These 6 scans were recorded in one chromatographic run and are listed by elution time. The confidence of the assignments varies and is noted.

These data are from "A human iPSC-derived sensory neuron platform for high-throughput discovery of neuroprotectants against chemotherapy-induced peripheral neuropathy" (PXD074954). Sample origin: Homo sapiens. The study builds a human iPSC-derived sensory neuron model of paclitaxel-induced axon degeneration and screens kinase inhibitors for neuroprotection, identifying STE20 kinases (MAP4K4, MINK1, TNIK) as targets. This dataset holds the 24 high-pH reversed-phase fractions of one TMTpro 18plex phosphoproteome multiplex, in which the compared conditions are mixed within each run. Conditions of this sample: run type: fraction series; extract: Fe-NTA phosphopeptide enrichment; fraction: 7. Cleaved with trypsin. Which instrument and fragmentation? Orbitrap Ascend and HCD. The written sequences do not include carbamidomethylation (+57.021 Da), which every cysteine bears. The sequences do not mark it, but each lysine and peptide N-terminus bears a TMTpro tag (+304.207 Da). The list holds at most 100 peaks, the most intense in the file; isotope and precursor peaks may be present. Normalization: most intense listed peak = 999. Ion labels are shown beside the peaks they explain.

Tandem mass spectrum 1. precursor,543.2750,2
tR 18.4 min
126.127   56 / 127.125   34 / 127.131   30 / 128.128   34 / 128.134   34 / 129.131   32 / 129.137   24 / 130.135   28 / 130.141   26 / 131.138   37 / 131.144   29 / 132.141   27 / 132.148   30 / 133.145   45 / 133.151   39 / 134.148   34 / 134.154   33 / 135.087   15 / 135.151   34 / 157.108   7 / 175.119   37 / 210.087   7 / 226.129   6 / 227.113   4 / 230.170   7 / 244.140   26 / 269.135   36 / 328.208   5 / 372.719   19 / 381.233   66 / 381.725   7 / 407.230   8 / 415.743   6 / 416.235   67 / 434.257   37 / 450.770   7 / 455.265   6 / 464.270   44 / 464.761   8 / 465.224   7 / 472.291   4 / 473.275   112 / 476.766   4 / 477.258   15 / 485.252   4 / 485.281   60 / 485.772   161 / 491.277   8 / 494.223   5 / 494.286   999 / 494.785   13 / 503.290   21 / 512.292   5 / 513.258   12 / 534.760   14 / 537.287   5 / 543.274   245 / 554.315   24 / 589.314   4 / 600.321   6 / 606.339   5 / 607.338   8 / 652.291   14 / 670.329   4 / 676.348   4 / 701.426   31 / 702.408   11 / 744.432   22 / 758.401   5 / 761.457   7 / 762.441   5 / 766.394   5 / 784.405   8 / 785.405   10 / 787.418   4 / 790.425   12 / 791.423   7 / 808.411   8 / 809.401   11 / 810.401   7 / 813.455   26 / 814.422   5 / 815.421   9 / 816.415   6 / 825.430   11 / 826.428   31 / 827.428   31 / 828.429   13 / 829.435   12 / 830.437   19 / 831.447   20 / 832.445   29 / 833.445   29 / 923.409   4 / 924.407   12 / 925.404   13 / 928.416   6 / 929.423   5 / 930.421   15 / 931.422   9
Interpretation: not identified

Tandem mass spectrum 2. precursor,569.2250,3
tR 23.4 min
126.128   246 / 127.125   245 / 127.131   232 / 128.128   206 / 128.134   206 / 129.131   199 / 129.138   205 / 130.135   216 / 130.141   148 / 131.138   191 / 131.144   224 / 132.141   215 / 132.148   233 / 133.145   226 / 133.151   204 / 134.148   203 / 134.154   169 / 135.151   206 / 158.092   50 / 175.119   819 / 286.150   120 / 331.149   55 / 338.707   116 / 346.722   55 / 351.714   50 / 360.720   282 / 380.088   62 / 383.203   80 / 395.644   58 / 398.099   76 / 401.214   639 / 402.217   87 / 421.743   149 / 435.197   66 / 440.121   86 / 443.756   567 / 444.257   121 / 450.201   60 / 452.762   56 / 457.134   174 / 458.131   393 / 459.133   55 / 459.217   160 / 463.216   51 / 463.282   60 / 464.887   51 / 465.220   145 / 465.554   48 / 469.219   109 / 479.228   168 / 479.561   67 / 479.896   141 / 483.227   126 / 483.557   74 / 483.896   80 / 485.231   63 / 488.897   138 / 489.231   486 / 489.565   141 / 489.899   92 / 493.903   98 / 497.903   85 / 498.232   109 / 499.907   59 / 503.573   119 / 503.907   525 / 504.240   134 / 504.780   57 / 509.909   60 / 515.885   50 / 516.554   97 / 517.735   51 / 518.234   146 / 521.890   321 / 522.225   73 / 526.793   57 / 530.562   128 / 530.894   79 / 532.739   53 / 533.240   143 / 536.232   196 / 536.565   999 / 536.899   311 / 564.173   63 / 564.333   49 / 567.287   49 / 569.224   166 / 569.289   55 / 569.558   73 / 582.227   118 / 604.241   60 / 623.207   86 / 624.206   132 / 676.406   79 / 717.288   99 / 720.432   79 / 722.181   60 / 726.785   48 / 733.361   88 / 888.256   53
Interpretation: no confident match

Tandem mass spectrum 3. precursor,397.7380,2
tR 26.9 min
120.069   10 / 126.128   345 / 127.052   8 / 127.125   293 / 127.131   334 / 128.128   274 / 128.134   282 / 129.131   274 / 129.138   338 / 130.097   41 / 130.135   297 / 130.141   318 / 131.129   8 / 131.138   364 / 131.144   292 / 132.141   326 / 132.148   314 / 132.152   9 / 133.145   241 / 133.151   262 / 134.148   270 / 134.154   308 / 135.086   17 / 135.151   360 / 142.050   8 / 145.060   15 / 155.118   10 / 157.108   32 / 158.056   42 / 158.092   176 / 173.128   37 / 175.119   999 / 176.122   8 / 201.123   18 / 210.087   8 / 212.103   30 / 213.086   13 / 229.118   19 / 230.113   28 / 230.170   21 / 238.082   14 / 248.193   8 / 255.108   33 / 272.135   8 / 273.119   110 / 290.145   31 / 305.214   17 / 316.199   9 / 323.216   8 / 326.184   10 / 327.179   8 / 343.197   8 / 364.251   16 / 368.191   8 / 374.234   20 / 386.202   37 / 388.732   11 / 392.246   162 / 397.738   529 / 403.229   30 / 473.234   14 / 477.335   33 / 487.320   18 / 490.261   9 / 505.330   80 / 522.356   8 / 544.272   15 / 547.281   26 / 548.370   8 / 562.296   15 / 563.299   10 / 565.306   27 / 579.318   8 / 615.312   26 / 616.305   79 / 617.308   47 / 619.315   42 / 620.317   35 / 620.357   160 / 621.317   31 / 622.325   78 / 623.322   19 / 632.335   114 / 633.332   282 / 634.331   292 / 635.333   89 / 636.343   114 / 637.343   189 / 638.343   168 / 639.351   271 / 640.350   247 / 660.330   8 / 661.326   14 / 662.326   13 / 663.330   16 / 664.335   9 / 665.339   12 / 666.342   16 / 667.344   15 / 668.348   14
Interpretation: none found

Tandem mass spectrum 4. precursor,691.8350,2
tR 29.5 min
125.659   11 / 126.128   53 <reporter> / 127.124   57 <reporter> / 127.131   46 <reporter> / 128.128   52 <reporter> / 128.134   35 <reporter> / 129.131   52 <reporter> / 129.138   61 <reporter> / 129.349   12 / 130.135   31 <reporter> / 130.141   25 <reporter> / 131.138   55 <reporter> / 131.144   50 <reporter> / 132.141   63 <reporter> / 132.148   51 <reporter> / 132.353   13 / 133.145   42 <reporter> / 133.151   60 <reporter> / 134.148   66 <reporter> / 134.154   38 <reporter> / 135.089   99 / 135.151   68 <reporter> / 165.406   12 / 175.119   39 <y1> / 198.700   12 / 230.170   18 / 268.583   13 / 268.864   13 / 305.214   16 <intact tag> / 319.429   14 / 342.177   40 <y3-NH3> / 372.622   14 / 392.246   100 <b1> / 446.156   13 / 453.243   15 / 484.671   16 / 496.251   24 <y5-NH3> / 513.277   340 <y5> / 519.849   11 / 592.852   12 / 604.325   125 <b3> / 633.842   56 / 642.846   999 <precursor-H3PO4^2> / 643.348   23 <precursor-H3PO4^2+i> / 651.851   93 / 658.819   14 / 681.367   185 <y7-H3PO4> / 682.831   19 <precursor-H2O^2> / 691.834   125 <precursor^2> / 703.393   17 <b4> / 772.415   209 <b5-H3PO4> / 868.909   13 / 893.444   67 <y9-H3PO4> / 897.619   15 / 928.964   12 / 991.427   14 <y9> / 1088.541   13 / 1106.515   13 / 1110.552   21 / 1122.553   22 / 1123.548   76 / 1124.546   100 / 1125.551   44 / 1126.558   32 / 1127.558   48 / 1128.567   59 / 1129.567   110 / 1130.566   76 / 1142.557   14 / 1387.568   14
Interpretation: SPDVS[Phospho]PGPSR
P(correct): 75%
Other candidates: something unlisted 25%

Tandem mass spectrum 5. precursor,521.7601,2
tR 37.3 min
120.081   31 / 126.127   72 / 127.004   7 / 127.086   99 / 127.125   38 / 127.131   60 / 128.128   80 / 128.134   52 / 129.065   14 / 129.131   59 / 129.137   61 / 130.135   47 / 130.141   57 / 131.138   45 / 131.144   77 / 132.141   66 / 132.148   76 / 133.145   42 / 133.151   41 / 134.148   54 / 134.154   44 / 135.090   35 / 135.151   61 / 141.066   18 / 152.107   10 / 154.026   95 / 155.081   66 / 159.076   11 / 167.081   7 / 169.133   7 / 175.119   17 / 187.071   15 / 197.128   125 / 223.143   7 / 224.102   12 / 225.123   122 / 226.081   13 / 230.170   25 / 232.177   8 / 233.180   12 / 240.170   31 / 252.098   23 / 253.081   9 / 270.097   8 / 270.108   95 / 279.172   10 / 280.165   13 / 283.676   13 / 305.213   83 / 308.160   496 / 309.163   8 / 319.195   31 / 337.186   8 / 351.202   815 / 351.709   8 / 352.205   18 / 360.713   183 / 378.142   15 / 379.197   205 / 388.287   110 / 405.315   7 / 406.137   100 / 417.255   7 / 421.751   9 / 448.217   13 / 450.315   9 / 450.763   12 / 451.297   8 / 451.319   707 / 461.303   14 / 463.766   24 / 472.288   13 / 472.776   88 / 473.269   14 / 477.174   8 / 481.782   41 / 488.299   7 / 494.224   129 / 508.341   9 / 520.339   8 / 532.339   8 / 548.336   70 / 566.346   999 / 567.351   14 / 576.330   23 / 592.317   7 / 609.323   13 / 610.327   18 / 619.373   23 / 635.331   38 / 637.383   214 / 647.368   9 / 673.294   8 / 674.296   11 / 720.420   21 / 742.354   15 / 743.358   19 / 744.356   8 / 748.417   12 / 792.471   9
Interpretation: unknown

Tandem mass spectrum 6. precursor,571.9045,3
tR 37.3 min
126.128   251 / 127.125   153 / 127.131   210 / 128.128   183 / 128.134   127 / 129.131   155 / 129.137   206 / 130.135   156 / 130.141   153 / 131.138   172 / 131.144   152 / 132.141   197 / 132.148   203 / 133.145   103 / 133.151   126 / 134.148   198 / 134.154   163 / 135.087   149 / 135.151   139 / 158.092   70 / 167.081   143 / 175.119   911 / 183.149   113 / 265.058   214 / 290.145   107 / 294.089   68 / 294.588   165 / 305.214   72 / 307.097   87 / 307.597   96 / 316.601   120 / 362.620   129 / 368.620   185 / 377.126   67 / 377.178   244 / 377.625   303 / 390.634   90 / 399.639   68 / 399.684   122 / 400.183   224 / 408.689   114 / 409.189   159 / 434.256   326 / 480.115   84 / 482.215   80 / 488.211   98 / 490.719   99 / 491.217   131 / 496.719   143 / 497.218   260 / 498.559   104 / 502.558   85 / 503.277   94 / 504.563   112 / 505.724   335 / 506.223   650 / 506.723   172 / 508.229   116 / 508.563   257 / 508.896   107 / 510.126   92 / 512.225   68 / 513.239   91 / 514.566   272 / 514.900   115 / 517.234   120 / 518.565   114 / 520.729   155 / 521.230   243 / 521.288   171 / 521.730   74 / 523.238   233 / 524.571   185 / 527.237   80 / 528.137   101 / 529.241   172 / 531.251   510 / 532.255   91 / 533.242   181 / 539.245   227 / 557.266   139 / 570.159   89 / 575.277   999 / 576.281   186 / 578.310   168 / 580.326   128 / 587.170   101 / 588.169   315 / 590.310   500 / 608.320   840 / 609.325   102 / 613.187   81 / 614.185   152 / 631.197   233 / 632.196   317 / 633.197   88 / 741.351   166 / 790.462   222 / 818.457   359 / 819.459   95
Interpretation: no peptide assigned